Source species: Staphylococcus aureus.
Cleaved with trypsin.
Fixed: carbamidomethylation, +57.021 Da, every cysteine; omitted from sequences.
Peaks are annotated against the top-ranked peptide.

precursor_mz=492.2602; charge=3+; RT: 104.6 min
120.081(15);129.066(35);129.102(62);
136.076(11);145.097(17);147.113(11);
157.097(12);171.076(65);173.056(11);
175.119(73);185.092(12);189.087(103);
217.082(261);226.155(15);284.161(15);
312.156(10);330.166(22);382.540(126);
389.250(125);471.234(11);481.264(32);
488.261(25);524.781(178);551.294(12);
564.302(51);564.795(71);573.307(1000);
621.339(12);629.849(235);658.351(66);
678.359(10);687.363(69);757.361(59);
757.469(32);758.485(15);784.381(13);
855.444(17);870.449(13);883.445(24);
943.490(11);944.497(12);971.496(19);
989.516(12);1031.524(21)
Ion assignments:
  175.119 y1 +R
  389.250 y3 +TL
  658.351 y6 +PGD
  481.264 y8^2+ +FR
  524.781 y9^2+ +S
  573.307 y10^2+ +P
  382.540 y10^3+
  629.849 y11^2+ +L
  687.363 y12^2+ +D
  217.082 b2 +TD
  330.166 b3 +L
  971.496 b9
  944.497 y8-NH3
  1031.524 y9-NH3
  564.302 y10-H2O^2+
  564.795 y10-NH3^2+
  621.339 y11-NH3^2+
  678.359 y12-H2O^2+
  312.156 b3-H2O
  189.087 a2
  157.097 internal-PS-CO
  173.056 internal-GD
  185.092 internal-PS
  488.261 internal-PSFR
  120.081 Imm-F
Candidate: TDLPSFRPGDTLR, 99%
Modified residues: none
Formula: C64H103N19O21
Calculated monoisotopic mass: 1473.7576 Da
Cleavages seen: 9 of 12
Species: Staphylococcus aureus
Residues whose order the peaks leave open: F6-R7, P8-G9, T11-L12